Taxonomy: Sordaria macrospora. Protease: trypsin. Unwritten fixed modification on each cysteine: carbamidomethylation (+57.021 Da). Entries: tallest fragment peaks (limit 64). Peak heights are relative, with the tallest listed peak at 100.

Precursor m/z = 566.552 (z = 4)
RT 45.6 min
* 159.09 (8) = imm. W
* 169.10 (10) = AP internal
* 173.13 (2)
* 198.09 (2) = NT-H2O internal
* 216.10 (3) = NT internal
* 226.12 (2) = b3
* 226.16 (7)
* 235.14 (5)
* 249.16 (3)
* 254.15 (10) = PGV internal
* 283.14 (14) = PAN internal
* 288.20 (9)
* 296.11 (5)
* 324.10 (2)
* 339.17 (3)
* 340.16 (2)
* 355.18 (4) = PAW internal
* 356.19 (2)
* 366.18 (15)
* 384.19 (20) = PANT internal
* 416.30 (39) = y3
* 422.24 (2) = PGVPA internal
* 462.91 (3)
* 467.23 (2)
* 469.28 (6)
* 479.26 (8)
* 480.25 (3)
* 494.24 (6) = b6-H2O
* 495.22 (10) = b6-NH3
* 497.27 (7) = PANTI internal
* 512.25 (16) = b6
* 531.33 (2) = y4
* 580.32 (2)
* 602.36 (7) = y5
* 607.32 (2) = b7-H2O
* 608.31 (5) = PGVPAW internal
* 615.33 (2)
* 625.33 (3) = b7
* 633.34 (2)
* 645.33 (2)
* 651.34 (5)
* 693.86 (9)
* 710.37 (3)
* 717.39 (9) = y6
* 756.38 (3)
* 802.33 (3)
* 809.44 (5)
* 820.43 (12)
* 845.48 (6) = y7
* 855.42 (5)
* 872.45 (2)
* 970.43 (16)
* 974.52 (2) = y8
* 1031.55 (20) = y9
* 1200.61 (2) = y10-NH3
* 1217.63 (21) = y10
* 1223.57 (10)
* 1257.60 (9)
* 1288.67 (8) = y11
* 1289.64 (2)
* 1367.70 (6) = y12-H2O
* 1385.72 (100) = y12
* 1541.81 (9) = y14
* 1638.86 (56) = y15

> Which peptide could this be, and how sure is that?
GAPANTIPGVPAWGEKDADLRK
How sure: 0.99

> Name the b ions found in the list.
b3, b6 and b7.

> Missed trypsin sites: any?
2, after K16 and R21.